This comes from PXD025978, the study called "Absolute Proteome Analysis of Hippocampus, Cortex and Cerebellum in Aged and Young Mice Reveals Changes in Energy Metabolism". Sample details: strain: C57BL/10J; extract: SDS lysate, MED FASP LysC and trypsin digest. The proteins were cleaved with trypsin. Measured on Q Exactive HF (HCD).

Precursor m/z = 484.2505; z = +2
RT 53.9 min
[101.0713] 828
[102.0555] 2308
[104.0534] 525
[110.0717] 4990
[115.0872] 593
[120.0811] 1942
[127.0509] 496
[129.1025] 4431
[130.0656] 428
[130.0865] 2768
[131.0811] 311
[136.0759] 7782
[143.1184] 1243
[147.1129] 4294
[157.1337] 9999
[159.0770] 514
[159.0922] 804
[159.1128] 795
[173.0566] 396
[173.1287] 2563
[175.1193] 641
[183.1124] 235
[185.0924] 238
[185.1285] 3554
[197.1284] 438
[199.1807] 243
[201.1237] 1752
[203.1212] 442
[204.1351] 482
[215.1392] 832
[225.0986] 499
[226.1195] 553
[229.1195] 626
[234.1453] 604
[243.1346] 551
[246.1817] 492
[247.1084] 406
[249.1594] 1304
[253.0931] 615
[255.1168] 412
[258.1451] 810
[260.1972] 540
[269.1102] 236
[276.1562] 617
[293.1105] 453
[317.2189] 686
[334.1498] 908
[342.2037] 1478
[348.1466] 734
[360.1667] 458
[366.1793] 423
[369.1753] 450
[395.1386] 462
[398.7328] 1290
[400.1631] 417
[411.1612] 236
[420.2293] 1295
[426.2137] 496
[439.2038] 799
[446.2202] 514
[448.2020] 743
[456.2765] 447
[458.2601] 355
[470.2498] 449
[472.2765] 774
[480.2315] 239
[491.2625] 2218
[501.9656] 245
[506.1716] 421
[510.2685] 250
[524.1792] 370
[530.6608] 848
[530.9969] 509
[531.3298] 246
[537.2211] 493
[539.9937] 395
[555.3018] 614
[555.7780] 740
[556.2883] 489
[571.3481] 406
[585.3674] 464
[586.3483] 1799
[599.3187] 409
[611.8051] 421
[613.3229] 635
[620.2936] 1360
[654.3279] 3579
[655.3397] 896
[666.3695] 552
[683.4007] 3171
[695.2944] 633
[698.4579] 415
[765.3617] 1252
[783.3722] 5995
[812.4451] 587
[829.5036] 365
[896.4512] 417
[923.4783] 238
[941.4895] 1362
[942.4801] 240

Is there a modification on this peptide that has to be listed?
No modifications to list.

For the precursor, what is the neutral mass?
The m/z less the proton mass (1.00728), all multiplied by 2, is 966.486 Da.

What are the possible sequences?
- ALEYACGIK (confidence 0.99)

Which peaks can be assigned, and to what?
157.1337 a(2), 136.0759 imm. Y, 783.3722 y(7), 129.1025 y(1)-H2O, 147.1129 y(1), 654.3279 y(6), 185.1285 b(2), 130.0865 y(1)-NH3, 102.0555 imm. E, 491.2625 y(5), 420.2293 y(4), 765.3617 y(7)-H2O, 317.2189 y(3), 260.1972 y(2), 395.1386 internal-YACG, 896.4512 y(8)
Likely interfering peptide: ASHDFHVTVEEPPRWK/4 at m/z 484.49, with 159.0770 b(2), 411.1612 b(4), 586.3483 y(4), 683.4007 y(5), 695.2944 b(6), 812.4451 y(6), 941.4895 y(7)